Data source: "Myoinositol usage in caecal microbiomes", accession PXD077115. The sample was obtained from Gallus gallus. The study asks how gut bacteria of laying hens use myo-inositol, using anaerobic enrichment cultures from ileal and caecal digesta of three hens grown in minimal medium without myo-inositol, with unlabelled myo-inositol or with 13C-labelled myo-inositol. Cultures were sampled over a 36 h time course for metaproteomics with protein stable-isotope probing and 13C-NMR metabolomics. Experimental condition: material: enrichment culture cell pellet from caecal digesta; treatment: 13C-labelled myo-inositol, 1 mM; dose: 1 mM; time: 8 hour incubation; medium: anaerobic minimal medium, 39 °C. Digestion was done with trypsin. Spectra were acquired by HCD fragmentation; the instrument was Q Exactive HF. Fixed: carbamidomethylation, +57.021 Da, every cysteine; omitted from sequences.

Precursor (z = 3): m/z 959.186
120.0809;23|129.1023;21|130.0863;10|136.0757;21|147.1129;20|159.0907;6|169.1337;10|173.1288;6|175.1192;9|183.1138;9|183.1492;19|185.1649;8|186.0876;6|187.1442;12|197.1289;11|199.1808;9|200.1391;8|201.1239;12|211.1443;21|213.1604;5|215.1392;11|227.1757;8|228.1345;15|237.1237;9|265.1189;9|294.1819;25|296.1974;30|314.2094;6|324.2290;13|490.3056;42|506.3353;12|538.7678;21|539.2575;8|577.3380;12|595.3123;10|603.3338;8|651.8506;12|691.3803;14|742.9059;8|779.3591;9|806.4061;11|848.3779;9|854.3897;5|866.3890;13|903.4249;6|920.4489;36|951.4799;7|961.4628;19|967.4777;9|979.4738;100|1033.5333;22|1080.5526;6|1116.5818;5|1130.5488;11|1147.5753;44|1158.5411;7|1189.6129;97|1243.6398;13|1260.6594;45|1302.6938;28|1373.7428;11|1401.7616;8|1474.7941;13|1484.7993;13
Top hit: KGDVESYSLPIIVTIINLNDNSPVFK [very strong]
PTMs: none; Calculated mass: 2874.5379 Da; Cleavages seen: 19 of 25; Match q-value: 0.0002; Neutral mass: 2874.536 Da
Fragment assignments: 120.0809 [imm(F)]; 129.1023 [y1-H2O]; 130.0863 [y1-NH3]; 136.0757 [imm(Y)]; 147.1129 [y1]; 173.1288 [int. SL-CO]; 183.1138 [int. SL-H2O]; 183.1492 [int. LP-CO]; 185.1649 [int. IV-CO]; 187.1442 [int. TI-CO]; 197.1289 [y3(2+)]; 199.1808 [int. II-CO]; 200.1391 [int. IN-CO]; 201.1239 [int. SL]; 211.1443 [int. LP]; 213.1604 [int. IV]; 215.1392 [int. TI]; 227.1757 [int. II]; 228.1345 [int. IN]; 294.1819 [y2]; 296.1974 [int. IVT-H2O]; 314.2094 [int. IVT]; 324.2290 [int. LPI]; 490.3056 [y4]; 538.7678 [b10(2+)]; 577.3380 [y5]; 595.3123 [b11(2+)]; 651.8506 [b12(2+)]; 691.3803 [y6]; 742.9059 [b14-H2O(2+)]; 779.3591 [b7]; 806.4061 [y7]; 848.3779 [b8-H2O]; 866.3890 [b8]; 903.4249 [y8-NH3]; 920.4489 [y8]; 951.4799 [a9]; 961.4628 [b9-H2O]; 979.4738 [b9]; 1033.5333 [y9]; 1130.5488 [y10-NH3]; 1147.5753 [y10]; 1189.6129 [b11]; 1243.6398 [y11-NH3]; 1260.6594 [y11]; 1302.6938 [b12]; 1373.7428 [y12]; 1401.7616 [b13]; 1474.7941 [y13]; 1484.7993 [b14-H2O]